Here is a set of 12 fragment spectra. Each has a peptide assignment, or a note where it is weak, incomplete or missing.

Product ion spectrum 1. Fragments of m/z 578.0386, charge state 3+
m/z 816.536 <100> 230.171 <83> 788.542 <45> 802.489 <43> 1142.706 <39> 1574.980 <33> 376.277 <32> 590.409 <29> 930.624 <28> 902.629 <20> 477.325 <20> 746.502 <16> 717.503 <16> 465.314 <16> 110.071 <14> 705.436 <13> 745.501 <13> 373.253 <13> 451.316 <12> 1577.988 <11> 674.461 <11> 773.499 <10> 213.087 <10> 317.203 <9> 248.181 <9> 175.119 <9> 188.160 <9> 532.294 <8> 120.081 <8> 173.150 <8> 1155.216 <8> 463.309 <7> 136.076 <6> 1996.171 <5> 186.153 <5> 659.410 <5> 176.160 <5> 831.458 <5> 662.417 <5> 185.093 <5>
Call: [+229.1629]-SK[+229.1629]AALPDLTK[+229.1629] isolated at M+1 (high, 99%)
Matched peaks:
b4: 816.54
tag ion: 230.17
a4: 788.54
y5: 802.49
y1: 376.28
y3: 590.41
y2: 477.33
b3 isotope: 746.50
a3: 717.50
b5++: 465.31
y4: 705.44
b3: 745.50
b3++: 373.25
b2: 674.46
int(PD): 213.09
b1: 317.20
int(PD-CO): 185.09

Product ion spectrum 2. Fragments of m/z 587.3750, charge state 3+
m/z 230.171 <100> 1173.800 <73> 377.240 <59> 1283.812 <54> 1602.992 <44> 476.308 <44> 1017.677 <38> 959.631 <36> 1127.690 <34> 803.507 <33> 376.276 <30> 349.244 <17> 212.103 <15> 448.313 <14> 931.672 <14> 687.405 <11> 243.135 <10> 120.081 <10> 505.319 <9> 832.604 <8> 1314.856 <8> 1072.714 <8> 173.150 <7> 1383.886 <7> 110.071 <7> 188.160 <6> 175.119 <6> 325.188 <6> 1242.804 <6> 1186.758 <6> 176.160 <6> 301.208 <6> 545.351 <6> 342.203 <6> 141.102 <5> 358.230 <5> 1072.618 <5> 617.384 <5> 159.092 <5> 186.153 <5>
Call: [+229.1629]-FVPNLPK[+229.1629]EK[+229.1629] isolated at M+1 (high, 99%)
Matched peaks:
tag ion: 230.17
b1: 377.24
y7: 1283.81
b2: 476.31
y4: 959.63
y1: 376.28
a1: 349.24
a2: 448.31
b4: 687.41
immonium F: 120.08
y2: 505.32
y5: 1072.71
int(PNL): 325.19
y6: 1186.76

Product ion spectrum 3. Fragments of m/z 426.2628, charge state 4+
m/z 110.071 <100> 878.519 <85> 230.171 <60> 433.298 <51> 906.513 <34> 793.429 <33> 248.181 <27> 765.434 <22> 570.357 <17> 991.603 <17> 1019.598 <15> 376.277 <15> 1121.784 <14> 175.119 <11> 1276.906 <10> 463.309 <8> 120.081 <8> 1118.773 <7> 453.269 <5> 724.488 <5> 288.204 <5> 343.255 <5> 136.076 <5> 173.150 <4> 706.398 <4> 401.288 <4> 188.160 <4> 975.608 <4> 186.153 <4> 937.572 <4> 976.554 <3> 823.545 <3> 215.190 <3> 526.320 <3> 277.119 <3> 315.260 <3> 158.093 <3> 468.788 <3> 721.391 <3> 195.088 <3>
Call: [+229.1629]-HK[+229.1629]PDLNHILR isolated at M+1 (low, 55%)
Matched peaks:
immonium H: 110.07
tag ion: 230.17
y1: 175.12
b2: 724.49
y2: 288.20
y3: 401.29
y1-NH3: 158.09
b4++: 468.79

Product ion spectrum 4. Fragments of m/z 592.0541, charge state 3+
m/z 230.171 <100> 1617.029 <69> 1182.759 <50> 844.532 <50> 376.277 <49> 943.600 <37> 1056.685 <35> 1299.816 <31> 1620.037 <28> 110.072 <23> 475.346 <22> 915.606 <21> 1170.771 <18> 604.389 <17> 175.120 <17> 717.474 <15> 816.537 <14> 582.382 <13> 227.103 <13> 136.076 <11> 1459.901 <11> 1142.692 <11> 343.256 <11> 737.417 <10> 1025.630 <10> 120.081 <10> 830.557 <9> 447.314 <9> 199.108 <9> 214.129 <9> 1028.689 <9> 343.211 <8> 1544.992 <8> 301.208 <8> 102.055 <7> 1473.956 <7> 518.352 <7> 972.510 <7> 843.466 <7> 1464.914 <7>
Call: [+229.1629]-AGK[+229.1629]EVLLEVK[+229.1629] isolated at M+1 (high, 99%)
Matched peaks:
tag ion: 230.17
b4: 844.53
y1: 376.28
b5: 943.60
b6: 1056.69
y2: 475.35
a5: 915.61
y3: 604.39
y4: 717.47
a4: 816.54
y5: 830.56
a6: 1028.69
b1: 301.21
immonium E: 102.06

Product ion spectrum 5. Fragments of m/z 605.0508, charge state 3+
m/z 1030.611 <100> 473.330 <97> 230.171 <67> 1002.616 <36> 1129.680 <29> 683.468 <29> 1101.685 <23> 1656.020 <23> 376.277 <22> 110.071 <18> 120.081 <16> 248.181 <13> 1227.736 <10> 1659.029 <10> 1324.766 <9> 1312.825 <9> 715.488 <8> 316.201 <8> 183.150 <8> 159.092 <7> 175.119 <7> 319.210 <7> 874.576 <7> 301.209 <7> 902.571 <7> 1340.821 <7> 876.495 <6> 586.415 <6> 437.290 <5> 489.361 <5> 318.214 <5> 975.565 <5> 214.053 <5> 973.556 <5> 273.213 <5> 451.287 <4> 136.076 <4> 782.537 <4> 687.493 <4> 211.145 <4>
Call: [+229.1629]-AGK[+229.1629]WEVPLPK[+229.1629] isolated at M+1 (high, 99%)
Matched peaks:
b5: 1030.61
y2: 473.33
tag ion: 230.17
a5: 1002.62
b6: 1129.68
y4: 683.47
a6: 1101.69
y1: 376.28
b3: 715.49
int(PL-CO): 183.15
immonium W: 159.09
b1: 301.21
y3: 586.42
a1: 273.21
b4++: 451.29
y5: 782.54
a3: 687.49
int(PL): 211.15

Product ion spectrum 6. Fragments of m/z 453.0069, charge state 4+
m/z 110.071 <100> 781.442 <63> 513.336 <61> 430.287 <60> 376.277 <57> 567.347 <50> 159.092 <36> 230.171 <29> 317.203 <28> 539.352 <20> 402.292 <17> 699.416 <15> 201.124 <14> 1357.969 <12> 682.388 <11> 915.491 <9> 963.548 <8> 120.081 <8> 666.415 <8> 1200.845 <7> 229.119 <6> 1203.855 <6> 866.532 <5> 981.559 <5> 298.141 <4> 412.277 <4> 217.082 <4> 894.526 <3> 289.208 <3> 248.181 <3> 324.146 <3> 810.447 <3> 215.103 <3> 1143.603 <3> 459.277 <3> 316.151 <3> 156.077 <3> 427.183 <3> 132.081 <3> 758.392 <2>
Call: [+229.1629]-SLHVDISEWHK[+229.1629] (high, 99%)
Matched peaks:
immonium H: 110.07
b5: 781.44
y2: 513.34
b2: 430.29
y1: 376.28
b3: 567.35
immonium W: 159.09
tag ion: 230.17
b1: 317.20
a3: 539.35
a2: 402.29
y3: 699.42
int(IS): 201.12
y3-NH3: 682.39
y5: 915.49
b7-H2O: 963.55
b4: 666.42
int(DI): 229.12
a6: 866.53
b7: 981.56
int(DIS-H2O): 298.14
b2-H2O: 412.28
int(SE): 217.08
b6: 894.53
a1: 289.21
int(WH): 324.15
y4-H2O: 810.45
int(VD): 215.10
y7: 1143.60
int(DIS): 316.15

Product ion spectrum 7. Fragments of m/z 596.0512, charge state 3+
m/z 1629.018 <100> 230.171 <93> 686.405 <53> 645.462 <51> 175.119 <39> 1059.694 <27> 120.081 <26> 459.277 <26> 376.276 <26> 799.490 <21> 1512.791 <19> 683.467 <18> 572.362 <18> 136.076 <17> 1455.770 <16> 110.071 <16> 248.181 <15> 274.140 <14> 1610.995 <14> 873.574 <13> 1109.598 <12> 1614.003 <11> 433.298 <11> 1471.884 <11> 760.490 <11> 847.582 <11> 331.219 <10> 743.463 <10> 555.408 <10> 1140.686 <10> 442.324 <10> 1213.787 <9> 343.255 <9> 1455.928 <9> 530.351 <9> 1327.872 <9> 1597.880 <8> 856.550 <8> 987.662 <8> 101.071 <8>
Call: [+229.1629]-TQLNLLLDK[+229.1629]LR isolated at M+1 (high, 99%)
Matched peaks:
tag ion: 230.17
b4: 686.41
y3: 645.46
y1: 175.12
b2: 459.28
b5: 799.49
b3: 572.36
y5: 873.57
y4: 760.49
b1: 331.22
y4-NH3: 743.46
b8: 1140.69
y8: 1213.79
y5-NH3: 856.55
immonium Q: 101.07

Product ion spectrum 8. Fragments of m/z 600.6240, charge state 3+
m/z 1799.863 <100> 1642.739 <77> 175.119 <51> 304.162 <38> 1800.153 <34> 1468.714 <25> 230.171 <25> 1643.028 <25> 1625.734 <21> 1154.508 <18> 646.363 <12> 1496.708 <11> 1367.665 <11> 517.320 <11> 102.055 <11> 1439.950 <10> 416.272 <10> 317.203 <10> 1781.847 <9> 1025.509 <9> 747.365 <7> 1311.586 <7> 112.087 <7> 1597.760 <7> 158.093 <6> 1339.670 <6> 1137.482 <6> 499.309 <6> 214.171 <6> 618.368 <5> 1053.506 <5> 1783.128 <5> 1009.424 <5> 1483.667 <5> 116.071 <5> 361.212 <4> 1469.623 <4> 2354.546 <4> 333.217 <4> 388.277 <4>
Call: [+229.1629]-SVTEQGAELSNEER plus a sodium ion in place of a proton (+21.982 Da), site not determined (fairly high, 90%)
Matched peaks:
precursor: 1799.86
y1: 175.12
y2: 304.16
a12: 1468.71
tag ion: 230.17
y10: 1154.51
b4: 646.36
b12: 1496.71
b11: 1367.67
b3: 517.32
immonium E: 102.06
b2: 416.27
b1: 317.20
a8: 1025.51
y6: 747.37
immonium R-NH3: 112.09
y1-NH3: 158.09
a11: 1339.67
y10-NH3: 1137.48
b3-H2O: 499.31
a4: 618.37
b8: 1053.51
y9-NH3: 1009.42
y13: 1483.67
a2: 388.28

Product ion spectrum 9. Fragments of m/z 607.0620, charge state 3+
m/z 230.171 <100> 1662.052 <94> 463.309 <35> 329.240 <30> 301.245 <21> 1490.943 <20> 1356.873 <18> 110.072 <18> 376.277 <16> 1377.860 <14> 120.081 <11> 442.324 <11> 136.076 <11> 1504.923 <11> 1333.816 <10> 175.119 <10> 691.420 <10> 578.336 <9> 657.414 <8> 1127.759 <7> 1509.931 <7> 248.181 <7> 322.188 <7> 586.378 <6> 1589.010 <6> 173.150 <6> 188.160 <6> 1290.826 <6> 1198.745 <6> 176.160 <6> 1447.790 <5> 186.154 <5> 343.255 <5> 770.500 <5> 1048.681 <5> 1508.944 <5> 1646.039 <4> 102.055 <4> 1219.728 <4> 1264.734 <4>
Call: [+229.1629]-VLSGALK[+229.1629]LDSK[+229.1629] isolated at M+1 (high, 99%)
Matched peaks:
tag ion: 230.17
y2: 463.31
b1: 329.24
a1: 301.25
y1: 376.28
b2: 442.32
y4: 691.42
y3: 578.34
b5: 657.41
b7: 1127.76
b4: 586.38
b6: 770.50
y5: 1048.68

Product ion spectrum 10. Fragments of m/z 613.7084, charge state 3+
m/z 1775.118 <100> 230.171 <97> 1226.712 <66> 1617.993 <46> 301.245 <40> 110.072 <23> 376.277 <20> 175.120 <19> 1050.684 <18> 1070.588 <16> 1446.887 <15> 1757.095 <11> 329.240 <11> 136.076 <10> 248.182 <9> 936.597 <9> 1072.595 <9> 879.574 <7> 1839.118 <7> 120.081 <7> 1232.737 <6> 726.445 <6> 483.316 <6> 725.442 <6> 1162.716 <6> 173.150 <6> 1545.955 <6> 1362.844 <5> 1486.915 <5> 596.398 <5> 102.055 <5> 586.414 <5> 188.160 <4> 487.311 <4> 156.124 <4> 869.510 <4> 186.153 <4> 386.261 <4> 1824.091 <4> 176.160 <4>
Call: [+229.1629]-VM[+15.9949]ALELGPHK[+229.1629]IR isolated at M+1 (medium, 70%)
Matched peaks:
tag ion: 230.17
a1: 301.25
immonium H: 110.07
y1: 175.12
b1: 329.24
y6: 936.60
y5: 879.57
b5-CH4SO isotope: 726.45
b3-CH4SO: 483.32
b5-CH4SO: 725.44
y10: 1362.84
b10-CH4SO: 1486.92
b4-CH4SO: 596.40
immonium E: 102.06

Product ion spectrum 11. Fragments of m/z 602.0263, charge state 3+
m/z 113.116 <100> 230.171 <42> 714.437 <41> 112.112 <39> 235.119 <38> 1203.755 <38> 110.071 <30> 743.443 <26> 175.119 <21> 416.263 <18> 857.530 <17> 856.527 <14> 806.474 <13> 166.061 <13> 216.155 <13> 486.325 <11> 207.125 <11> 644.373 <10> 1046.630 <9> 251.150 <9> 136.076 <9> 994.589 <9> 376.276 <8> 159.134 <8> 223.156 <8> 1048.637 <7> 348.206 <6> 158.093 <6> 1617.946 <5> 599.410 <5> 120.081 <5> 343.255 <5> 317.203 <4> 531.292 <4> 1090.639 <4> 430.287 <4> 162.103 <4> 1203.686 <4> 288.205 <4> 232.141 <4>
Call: AGK[+229.1629]LDPHLVLDQLR (high, 99%)
Matched peaks:
tag ion: 230.17
b5: 714.44
immonium H: 110.07
y6: 743.44
y1: 175.12
y3: 416.26
y7: 856.53
b13-H2O++: 806.47
b3: 486.33
y5: 644.37
int(PHL): 348.21
y1-NH3: 158.09
b4: 599.41
y4: 531.29
y9: 1090.64
y2: 288.21

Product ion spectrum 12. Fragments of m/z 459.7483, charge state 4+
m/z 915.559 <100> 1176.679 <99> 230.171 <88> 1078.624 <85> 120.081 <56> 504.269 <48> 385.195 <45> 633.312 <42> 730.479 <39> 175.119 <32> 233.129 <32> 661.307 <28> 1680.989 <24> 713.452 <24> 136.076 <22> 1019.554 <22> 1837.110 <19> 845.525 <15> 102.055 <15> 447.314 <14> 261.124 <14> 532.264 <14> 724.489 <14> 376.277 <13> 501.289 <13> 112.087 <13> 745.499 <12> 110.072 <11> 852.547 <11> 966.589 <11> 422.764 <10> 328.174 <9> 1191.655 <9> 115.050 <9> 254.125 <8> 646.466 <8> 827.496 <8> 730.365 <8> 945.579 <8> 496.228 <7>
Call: GGNRFEPYANPTK[+229.1629]R (high, 99%)
Matched peaks:
y6: 915.56
tag ion: 230.17
y7: 1078.62
immonium F: 120.08
a5: 504.27
b4: 385.20
a6: 633.31
y4: 730.48
y1: 175.12
int(PY-CO): 233.13
b6: 661.31
y4-NH3: 713.45
immonium Y: 136.08
immonium E: 102.06
int(PY): 261.12
b5: 532.26
immonium R-NH3: 112.09
y5++: 422.76
int(GNR): 328.17
b2: 115.05
y5-NH3: 827.50

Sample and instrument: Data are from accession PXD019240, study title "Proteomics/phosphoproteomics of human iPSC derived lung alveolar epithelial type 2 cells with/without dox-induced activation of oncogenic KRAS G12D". The sample derives from Homo sapiens. Proteolysis: trypsin. Acquisition was done on Q Exactive HF-X. Where isotope peaks gave a fragment's charge, it was converted to its singly charged m/z.